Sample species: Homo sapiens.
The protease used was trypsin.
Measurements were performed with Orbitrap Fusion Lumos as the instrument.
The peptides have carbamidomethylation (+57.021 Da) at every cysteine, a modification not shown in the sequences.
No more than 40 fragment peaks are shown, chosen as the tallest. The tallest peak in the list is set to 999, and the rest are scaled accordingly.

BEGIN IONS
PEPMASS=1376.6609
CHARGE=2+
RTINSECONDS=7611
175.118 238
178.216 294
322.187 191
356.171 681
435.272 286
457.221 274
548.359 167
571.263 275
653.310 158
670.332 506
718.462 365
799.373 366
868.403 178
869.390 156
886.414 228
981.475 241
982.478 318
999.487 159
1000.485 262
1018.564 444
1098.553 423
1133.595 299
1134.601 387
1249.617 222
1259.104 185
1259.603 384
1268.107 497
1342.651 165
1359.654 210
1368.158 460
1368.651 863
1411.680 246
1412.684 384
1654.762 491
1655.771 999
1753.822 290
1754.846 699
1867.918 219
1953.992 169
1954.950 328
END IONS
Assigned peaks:
ion	m/z
y1	175.12
y2	322.19
y3	435.27
y4	548.36
y6	718.46
y9	1018.56
y10	1133.60
y12	1411.68
y14	1654.76
y15	1753.82
y17	1953.99
b3	356.17
b4	457.22
b5	571.26
b6	670.33
b7	799.37
b8	886.41
b9	999.49
b10	1098.55
y22-NH3++	1259.10
b6-NH3	653.31
b8-H2O	868.40
b8-NH3	869.39
b9-H2O	981.48
b9-NH3	982.48
prec-NH3++	1368.16
y10 13C	1134.60
y22-NH3++ 13C	1259.60
prec-NH3++ 13C	1368.65
y12 13C	1412.68
Best candidate: FAHTNVESLVNEYDDNGEGIILFR - 99%
Modified residues: none
Molecular formula: C122H182N32O41
Precursor mass error: -2.5 ppm
Intensity explained: 72%
Backbone bonds with an ion: 16 of 23
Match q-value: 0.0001
Species: Homo sapiens
Measured neutral mass: 2751.307 Da
Order not shown by the fragments: F1-H3, N11-E12, Y13-D14, N16-E18, G19-I20